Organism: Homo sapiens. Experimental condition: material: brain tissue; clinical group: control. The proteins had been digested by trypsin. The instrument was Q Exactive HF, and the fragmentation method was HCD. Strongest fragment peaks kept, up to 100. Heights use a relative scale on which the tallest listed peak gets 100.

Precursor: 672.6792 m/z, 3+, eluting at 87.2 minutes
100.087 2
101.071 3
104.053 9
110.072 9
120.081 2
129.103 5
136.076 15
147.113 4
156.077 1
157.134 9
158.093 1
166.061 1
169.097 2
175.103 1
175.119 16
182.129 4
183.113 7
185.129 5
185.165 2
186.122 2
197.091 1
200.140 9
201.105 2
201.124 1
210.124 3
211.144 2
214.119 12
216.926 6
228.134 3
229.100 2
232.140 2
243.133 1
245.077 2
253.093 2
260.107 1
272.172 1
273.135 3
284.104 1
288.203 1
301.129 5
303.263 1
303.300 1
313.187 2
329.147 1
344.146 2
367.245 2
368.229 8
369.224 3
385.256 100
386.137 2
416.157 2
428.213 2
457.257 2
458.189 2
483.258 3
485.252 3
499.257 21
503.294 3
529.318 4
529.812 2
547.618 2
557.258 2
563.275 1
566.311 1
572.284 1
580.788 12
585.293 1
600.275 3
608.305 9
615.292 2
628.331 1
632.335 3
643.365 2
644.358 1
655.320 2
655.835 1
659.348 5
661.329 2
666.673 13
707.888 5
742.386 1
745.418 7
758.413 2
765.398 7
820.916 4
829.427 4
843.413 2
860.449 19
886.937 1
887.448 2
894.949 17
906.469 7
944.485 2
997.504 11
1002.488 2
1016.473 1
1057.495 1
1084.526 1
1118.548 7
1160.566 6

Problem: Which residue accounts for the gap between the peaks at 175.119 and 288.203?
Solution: With a residue mass of 113.084, leucine or isoleucine (L/I) matches the gap of 113.084.

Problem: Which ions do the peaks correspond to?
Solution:
| m/z | ion |
|---|---|
| 101.071 | a1 |
| 104.053 | immonium M |
| 158.093 | y1-NH3 |
| 175.119 | y1 |
| 200.140 | a2 |
| 210.124 | b2-H2O |
| 228.134 | b2 |
| 288.203 | y2 |
| 643.365 | y10^2+ |
| 666.673 | precursor-H2O^3+ |
| 707.888 | y11^2+ |
| 765.398 | y12^2+ |
| 820.916 | y13-NH3^2+ |
| 829.427 | y13^2+ |
| 894.949 | y14^2+ |
| 944.485 | y15^2+ |

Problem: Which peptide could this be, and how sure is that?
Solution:
1) QVMQDELDRKEEQVLR	99%
Another precursor seems to contribute: AIYHDLEQSIR (2+), giving b2 185.129, b4 485.252, y4 503.294, b5 600.275, y5 632.335, y6 745.418, y7 860.449, y8 997.504, b9 1057.495, y9 1160.566